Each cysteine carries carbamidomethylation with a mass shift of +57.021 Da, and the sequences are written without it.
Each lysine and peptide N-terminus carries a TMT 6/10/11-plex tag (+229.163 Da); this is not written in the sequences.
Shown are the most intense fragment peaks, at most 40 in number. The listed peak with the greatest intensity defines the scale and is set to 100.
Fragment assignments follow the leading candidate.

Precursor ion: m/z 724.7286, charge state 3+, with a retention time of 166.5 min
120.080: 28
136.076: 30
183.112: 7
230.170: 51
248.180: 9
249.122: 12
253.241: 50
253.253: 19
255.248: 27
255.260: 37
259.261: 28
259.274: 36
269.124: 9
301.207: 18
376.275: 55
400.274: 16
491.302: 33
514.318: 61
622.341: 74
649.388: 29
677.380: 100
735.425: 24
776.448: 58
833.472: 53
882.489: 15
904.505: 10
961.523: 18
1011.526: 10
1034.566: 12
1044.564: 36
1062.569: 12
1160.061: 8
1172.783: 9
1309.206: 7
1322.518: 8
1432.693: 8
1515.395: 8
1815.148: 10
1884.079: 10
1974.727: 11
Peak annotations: 677.38 b4; 622.34 y3; 514.32 b3; 776.45 b5; 376.28 y1; 833.47 b6; 230.17 tag ion; 1044.56 b9-H2O; 491.30 y2; 136.08 imm Y; 649.39 a4; 120.08 imm F; 735.43 y4; 961.52 b8; 301.21 b1; 400.27 b2; 882.49 y5; 1062.57 b9; 1011.53 y6; 904.51 b7
Proposed sequence: AVNYVGAGTVEFIMDK (99%)
Modified residues: only the fixed ones
Molecular formula: C93[13C]8H160N20[15N]2O28S
Monoisotopic mass: 2171.1702 Da
Bond coverage: 15 of 15
Source protein: 3-methylcrotonyl-CoA carboxylase alpha subunit (MGAL_10B020298, A0A8B6HQN1)
Organism: Mytilus galloprovincialis
Measured neutral mass: 2171.164 Da

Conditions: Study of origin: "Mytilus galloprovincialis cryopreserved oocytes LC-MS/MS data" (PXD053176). The sample analysed here came from Mytilus galloprovincialis. The sample: material: oocytes; multiplexed conditions: seawater control, DMSO 1.5 M, ethylene glycol 1.5 M, each cryoprotectant with flash freezing or monitored slow freezing; fraction: 5. enzyme=trypsin. Tandem mass spectra were obtained on LTQ Orbitrap Elite.